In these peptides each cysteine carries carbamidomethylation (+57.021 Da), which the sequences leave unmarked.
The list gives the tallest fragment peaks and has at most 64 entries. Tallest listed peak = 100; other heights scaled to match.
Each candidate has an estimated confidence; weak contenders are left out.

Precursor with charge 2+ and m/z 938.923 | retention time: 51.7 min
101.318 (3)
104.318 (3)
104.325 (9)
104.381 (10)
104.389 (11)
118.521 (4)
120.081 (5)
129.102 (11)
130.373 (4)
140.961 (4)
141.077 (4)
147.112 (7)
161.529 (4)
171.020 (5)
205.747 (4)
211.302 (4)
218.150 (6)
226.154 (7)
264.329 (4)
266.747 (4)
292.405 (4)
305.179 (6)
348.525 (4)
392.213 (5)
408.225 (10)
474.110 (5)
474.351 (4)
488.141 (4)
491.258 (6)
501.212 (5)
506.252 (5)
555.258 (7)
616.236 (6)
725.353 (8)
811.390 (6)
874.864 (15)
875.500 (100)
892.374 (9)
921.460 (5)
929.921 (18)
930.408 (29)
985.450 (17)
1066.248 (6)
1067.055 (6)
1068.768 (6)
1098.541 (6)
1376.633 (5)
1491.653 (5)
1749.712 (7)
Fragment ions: 930.408 -> parent-17^2+, 929.921 -> parent-18^2+, 985.450 -> y_10, 874.864 -> y_16^2+, 129.102 -> y_1-18, 892.374 -> b_7, 147.112 -> y_1, 226.154 -> b_2, 218.150 -> y_2, 1098.541 -> y_11, 305.179 -> y_3, 811.390 -> y_8, 616.236 -> b_5, 501.212 -> b_4, 1491.653 -> y_14, 506.252 -> y_5, 392.213 -> y_4, 120.081 -> F immonium, 1376.633 -> y_13, 488.141 -> int. PCDD
Match: KPCDDYISSSFANSSAK (99%)
Formula: C79H121N21O30S | Calculated monoisotopic mass: 1875.8309 Da | Intensity explained: 41% | Taxon: Marchantia polymorpha | Order taken from the database: S10-A12

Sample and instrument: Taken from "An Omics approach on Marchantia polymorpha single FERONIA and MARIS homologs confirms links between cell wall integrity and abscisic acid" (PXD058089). The sample was prepared from Marchantia polymorpha. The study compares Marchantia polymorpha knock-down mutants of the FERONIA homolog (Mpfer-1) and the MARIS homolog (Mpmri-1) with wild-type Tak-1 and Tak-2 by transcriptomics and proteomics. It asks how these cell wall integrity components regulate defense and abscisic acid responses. The sample: run type: fraction series; material: thallus with rhizoids; pooled conditions: Tak-1, Tak-2, Mpfer-1, Mpmri-1; extract: strong cation exchange fractionation; fraction: SCX fraction 7. The proteins were cleaved with trypsin. Instrument: Q Exactive Plus, HCD.